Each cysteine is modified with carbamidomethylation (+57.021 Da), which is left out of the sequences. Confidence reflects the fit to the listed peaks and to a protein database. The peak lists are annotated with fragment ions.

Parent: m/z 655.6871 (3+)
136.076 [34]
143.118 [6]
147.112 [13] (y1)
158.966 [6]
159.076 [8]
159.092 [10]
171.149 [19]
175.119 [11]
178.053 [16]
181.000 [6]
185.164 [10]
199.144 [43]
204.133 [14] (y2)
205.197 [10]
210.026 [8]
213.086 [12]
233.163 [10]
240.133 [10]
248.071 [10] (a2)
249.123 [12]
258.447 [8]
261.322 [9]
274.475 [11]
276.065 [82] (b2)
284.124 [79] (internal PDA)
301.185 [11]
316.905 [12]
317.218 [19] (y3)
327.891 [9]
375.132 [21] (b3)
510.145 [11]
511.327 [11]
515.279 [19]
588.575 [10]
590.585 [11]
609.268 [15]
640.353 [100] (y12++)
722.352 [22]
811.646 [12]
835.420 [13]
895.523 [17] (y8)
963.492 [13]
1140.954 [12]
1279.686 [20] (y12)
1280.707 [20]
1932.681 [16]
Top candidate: DCVVVLPDATSHIIQLGK, 90%
Elemental formula: C86H145N23O27S; Calculated mass: 1964.0401 Da; Intensity explained: 44%; Backbone bonds with an ion: 7 of 17; Stretches of unproven order: D1-C2, V4-L6, P7-T10, S11-Q15

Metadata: The sample was sourced from Salmo salar. The sample: material: skin mucus; time: 7 weeks of feeding. The proteins underwent trypsin digestion. The instrument in this experiment was Q Exactive; ions were fragmented by HCD.